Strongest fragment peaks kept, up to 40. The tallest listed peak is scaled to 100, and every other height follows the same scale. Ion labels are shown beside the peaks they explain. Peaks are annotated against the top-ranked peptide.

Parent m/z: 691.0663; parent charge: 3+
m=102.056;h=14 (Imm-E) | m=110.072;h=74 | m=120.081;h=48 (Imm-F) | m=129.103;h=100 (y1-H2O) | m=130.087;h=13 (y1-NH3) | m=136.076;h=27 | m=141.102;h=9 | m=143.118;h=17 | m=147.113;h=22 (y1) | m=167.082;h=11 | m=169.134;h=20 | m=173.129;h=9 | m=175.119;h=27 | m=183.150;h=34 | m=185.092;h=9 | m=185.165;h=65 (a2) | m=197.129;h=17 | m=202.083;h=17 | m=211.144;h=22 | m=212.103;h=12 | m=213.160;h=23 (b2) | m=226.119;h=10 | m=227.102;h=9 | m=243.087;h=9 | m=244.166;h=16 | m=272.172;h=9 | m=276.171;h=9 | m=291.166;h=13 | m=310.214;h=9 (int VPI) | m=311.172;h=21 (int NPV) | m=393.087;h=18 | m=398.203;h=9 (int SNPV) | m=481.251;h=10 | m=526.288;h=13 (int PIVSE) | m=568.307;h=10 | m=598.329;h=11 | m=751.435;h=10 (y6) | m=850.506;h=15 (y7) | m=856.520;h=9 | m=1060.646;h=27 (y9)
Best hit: VISNPVNSTVPIVSEIFKK
ID confidence: 90%
Other possibilities: none
Elemental formula: C95H159N23O28; Calculated mass: 2070.1725 Da; Mass error: +2.2 ppm; Cleavages seen: 5 of 18

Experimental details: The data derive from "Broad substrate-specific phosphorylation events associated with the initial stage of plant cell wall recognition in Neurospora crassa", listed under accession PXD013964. The sample originates from Neurospora crassa. Digestion protease: trypsin. Instrument used: Q Exactive.